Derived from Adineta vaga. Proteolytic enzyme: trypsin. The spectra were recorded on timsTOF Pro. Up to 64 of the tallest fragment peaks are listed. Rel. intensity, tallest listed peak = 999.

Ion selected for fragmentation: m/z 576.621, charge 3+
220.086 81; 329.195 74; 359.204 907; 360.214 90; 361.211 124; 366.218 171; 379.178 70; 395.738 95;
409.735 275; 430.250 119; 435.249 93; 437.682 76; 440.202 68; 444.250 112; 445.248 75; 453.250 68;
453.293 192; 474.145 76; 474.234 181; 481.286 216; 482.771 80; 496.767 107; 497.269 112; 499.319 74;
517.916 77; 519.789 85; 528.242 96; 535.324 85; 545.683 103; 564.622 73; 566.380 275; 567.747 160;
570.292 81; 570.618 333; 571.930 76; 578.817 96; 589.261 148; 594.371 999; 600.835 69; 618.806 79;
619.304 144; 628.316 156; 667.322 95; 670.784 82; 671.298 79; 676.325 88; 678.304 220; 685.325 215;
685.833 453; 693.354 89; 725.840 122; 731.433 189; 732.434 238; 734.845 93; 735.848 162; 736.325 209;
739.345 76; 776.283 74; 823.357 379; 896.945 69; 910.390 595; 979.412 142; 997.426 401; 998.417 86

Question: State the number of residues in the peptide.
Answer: Its length is 15 residues.

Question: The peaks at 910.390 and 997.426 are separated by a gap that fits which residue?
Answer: The two peaks differ by 87.036; this matches serine (S), residue mass 87.032.

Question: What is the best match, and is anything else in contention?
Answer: RPNILHSSSFDDPSR
Certainty: confident, 99%
Other candidates: none found

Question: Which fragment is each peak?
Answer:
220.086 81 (?); 329.195 74 (?); 359.204 907 (y3); 360.214 90 (?); 361.211 124 (?); 366.218 171 (b6++); 379.178 70 (?); 395.738 95 (?);
409.735 275 (b7++); 430.250 119 (?); 435.249 93 (?); 437.682 76 (?); 440.202 68 (?); 444.250 112 (b8-H2O++); 445.248 75 (?); 453.250 68 (b8++);
453.293 192 (a4); 474.145 76 (?); 474.234 181 (y4); 481.286 216 (b4); 482.771 80 (?); 496.767 107 (b9++); 497.269 112 (b9++ M+1); 499.319 74 (?);
517.916 77 (?); 519.789 85 (?); 528.242 96 (?); 535.324 85 (?); 545.683 103 (?); 564.622 73 (?); 566.380 275 (a5); 567.747 160 (y10++);
570.292 81 (b10++); 570.618 333 (p-H2O+++); 571.930 76 (?); 578.817 96 (?); 589.261 148 (y5); 594.371 999 (b5); 600.835 69 (?); 618.806 79 (b11-H2O++);
619.304 144 (b11-NH3++); 628.316 156 (?); 667.322 95 (?); 670.784 82 (?); 671.298 79 (?); 676.325 88 (b12-H2O++); 678.304 220 (?); 685.325 215 (b12++);
685.833 453 (?); 693.354 89 (?); 725.840 122 (?); 731.433 189 (b6); 732.434 238 (?); 734.845 93 (?); 735.848 162 (?); 736.325 209 (y6);
739.345 76 (?); 776.283 74 (?); 823.357 379 (y7); 896.945 69 (?); 910.390 595 (y8); 979.412 142 (y9-H2O); 997.426 401 (y9); 998.417 86 (?)

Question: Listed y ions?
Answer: y3, y4, y5, y6, y7, y8, y9 and y10.

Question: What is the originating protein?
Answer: RAP domain-containing protein (JYZ213_LOCUS1214, A0A818S6M2, Adineta steineri), residues 82 to 96; number of other genes with the same peptide: 7.

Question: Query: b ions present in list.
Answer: b4, b5, b6, b7, b8, b9, b10 and b12.

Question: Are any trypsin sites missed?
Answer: No missed sites.